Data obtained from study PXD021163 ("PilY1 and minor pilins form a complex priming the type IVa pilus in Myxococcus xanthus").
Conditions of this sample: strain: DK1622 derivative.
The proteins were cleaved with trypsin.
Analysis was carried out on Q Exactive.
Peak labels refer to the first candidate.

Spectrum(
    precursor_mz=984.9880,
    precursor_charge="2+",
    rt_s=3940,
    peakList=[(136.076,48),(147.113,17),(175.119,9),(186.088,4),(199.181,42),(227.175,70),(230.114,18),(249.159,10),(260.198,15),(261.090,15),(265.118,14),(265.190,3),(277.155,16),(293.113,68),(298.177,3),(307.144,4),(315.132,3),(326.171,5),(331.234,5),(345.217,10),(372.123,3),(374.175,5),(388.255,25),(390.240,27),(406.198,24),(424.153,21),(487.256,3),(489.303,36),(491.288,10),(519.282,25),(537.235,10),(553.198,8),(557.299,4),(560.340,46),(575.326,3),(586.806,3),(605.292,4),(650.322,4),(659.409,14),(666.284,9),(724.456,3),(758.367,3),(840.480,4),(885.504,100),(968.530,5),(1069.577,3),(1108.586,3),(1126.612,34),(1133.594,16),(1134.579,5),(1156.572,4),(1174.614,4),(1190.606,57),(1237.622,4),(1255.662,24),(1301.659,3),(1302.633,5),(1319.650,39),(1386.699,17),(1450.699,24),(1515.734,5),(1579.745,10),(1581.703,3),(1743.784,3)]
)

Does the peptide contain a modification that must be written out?
Affirmative: oxidation on M8.

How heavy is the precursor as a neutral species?
The value is 1967.961 Da, the product of (m/z − 1.00728) and 2.

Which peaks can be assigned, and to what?
136.08: Imm-Y; 147.11: y1; 199.18: a2; 227.18: b2; 230.11: int ATG; 249.16: int LY-CO; 260.20: y2; 261.09: int EM; 265.12: int YE-CO; 277.16: int LY; 293.11: int YE; 326.17: int PEV; 331.23: y3; 388.26: y4; 390.24: b3; 406.20: int LYE; 424.15: int YEM; 489.30: y5; 491.29: a4; 519.28: b4; 537.24: int LYEM; 553.20: int YEME; 560.34: y6; 586.81: y12-H2O^2; 650.32: b5; 659.41: y7; 885.50: y9; 1126.61: y12-CH4SO; 1133.59: y11; 1190.61: y12; 1302.63: y13-NH3; 1319.65: y13; 1386.70: y14-CH4SO; 1450.70: y14; 1515.73: y15-CH4SO; 1579.75: y15; 1581.70: b14

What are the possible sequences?
* ILYEMEGM(ox)TPEVATGALK (prob. 99%)

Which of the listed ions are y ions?
y1, y2, y3, y4, y5, y6, y7, y9, y11, y12, y13, y14 and y15.

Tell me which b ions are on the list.
b2, b3, b4, b5 and b14.